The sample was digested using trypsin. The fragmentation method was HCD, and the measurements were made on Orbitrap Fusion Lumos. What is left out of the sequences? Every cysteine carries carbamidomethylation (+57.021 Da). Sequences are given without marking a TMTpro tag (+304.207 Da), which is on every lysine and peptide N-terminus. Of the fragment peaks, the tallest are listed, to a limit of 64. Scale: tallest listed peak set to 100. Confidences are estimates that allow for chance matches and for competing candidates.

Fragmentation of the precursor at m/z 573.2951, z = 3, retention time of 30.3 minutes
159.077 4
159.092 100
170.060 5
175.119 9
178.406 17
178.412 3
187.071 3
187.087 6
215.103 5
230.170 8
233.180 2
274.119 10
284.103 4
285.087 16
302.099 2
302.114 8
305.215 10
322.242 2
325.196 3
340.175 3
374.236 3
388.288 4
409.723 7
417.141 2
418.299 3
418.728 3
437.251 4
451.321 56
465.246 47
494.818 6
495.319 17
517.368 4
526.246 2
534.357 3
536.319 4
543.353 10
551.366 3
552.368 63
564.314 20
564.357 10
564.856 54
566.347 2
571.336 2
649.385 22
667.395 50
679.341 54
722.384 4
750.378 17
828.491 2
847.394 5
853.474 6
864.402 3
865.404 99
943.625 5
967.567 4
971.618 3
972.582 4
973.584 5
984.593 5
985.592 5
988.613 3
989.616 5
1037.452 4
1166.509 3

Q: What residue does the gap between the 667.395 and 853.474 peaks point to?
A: The distance between the peaks is 186.079, which fits the residue mass of tryptophan (W), 186.079.

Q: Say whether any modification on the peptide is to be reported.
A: The answer is no.

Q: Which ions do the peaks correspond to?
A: 451.321 (y1 +K), 552.368 (y2 +T), 667.395 (y3 +D), 853.474 (y4 +W), 465.246 (b1 +C), 564.314 (b2 +V), 679.341 (b3 +D), 750.378 (b4 +A), 865.404 (b5 +D), 1166.509 (b7 +WD), 534.357 (y2-18), 649.385 (y3-18), 325.196 (y3-18(2+)), 418.728 (y4-17(2+)), 847.394 (b5-18), 437.251 (a1), 536.319 (a2), 722.384 (a4), 159.077 (int. DA-28), 187.071 (int. DA), 215.103 (int. VD), 274.119 (int. DW-28), 302.099 (int. DAD), 302.114 (int. DW), 417.141 (int. DWD), 159.092 (immonium W), 305.215 (whole tag)

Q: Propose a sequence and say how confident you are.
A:
  CVDADWDTK (99%)

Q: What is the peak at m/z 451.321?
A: The signal at m/z 451.321 is annotated y1: the last residue (K), charge 1+.